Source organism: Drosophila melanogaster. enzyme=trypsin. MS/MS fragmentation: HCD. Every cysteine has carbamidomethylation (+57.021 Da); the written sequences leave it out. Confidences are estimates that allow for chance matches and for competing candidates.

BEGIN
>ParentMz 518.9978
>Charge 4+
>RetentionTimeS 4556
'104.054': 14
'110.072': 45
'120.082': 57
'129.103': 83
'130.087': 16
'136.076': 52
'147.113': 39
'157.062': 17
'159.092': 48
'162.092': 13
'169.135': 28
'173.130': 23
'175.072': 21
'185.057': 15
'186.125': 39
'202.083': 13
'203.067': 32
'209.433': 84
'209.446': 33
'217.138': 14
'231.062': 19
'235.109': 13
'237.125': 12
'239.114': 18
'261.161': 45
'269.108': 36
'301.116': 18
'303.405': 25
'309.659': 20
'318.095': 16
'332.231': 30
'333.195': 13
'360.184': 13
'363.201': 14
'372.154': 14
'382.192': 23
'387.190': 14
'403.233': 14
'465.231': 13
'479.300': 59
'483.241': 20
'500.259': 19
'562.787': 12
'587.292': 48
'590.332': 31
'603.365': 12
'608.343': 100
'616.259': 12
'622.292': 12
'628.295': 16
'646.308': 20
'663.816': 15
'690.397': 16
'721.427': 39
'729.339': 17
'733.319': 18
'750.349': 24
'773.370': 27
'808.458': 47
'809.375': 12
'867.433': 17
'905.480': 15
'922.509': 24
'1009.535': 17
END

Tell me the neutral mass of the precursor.
2071.962 Da, from (m/z − 1.00728) × 4.

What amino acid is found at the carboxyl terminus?
Lysine, K.

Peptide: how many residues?
Its length is 18 residues.

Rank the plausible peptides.
#1 LMHTYTSDDSNSIEFGKK (prob. 99%)

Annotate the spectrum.
147.11,y1+ +K
332.23,y3+ +GK
479.30,y4+ +F
608.34,y5+ +E
721.43,y6+ +I
808.46,y7+ +S
922.51,y8+ +N
1009.54,y9+ +S
562.79,y10++ +D
663.82,y12++ +SD
382.19,b3+ +LMH
483.24,b4+ +T
646.31,b5+ +Y
733.32,b13++
129.10,y1-H2O+
130.09,y1-NH3+
590.33,y5-H2O+
905.48,y8-NH3+
465.23,b4-H2O+
628.30,b5-H2O+
729.34,b6-H2O+
217.14,a2+
175.07,internal SD-CO
185.06,internal SD-H2O
186.13,internal GK
202.08,internal SN
203.07,internal SD
231.06,internal DD
239.11,internal HT
269.11,internal MH
318.10,internal SDD
333.20,internal FGK
104.05,M immonium
110.07,H immonium
120.08,F immonium
136.08,Y immonium

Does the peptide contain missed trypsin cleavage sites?
1 altogether: after K17.

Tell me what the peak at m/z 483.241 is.
m/z 483.241: b4+, the first 4 residues (LMHT), charge 1+.